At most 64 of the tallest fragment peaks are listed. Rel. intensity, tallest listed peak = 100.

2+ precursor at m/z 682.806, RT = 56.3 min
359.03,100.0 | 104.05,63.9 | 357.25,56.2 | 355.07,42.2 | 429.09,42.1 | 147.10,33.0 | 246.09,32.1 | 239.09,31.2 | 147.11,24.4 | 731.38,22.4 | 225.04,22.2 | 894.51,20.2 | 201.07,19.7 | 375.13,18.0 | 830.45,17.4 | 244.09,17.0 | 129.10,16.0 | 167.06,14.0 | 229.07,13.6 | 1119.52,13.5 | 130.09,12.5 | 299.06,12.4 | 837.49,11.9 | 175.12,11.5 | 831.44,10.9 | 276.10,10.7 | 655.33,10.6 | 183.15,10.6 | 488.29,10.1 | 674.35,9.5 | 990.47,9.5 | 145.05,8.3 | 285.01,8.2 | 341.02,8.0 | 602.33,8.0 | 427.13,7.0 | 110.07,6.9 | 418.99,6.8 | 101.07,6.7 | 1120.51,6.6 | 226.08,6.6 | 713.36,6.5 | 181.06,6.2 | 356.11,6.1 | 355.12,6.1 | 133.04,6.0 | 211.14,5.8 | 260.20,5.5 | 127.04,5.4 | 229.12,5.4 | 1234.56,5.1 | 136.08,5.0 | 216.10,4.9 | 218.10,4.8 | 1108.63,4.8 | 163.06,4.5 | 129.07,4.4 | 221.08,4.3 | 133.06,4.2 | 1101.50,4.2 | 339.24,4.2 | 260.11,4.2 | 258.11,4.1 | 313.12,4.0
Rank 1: MNEC[Carbamidomethyl]VENMPLK
Probability: 99%
Modifications: carbamidomethylation on C4
Theoretical neutral mass: 1363.5934 Da
Bonds covered: 9 of 10
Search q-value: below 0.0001
Identified fragments:
359.03,100.0 "n/a" | 104.05,63.9 "immonium M" | 357.25,56.2 "y3" | 355.07,42.2 "n/a" | 429.09,42.1 "n/a" | 147.10,33.0 "n/a" | 246.09,32.1 "b2" | 239.09,31.2 "n/a" | 147.11,24.4 "y1" | 731.38,22.4 "y6" | 225.04,22.2 "n/a" | 894.51,20.2 "n/a" | 201.07,19.7 "n/a" | 375.13,18.0 "b3" | 830.45,17.4 "y7" | 244.09,17.0 "n/a" | 129.10,16.0 "y1-H2O" | 167.06,14.0 "n/a" | 229.07,13.6 "b2-NH3" | 1119.52,13.5 "y9" | 130.09,12.5 "y1-NH3" | 299.06,12.4 "n/a" | 837.49,11.9 "n/a" | 175.12,11.5 "n/a" | 831.44,10.9 "n/a" | 276.10,10.7 "n/a" | 655.33,10.6 "n/a" | 183.15,10.6 "n/a" | 488.29,10.1 "y4" | 674.35,9.5 "n/a" | 990.47,9.5 "y8" | 145.05,8.3 "n/a" | 285.01,8.2 "n/a" | 341.02,8.0 "n/a" | 602.33,8.0 "y5" | 427.13,7.0 "n/a" | 110.07,6.9 "n/a" | 418.99,6.8 "n/a" | 101.07,6.7 "n/a" | 1120.51,6.6 "n/a" | 226.08,6.6 "n/a" | 713.36,6.5 "y6-H2O" | 181.06,6.2 "n/a" | 356.11,6.1 "n/a" | 355.12,6.1 "n/a" | 133.04,6.0 "immonium C(cam)" | 211.14,5.8 "n/a" | 260.20,5.5 "y2" | 127.04,5.4 "n/a" | 229.12,5.4 "n/a" | 1234.56,5.1 "n/a" | 136.08,5.0 "n/a" | 216.10,4.9 "n/a" | 218.10,4.8 "a2" | 1108.63,4.8 "n/a" | 163.06,4.5 "n/a" | 129.07,4.4 "n/a" | 221.08,4.3 "n/a" | 133.06,4.2 "n/a" | 1101.50,4.2 "y9-H2O" | 339.24,4.2 "y3-H2O" | 260.11,4.2 "n/a" | 258.11,4.1 "n/a" | 313.12,4.0 "n/a"

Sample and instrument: Sample organism: Chlamydomonas reinhardtii. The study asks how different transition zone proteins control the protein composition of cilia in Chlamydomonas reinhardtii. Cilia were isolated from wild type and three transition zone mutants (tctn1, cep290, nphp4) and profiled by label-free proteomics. Experimental condition: strain: 21gr (CC-1690, mt+); genotype: wild type; material: cilia. Protease for the digest: trypsin. Note that the data were acquired on Q Exactive HF with HCD fragmentation.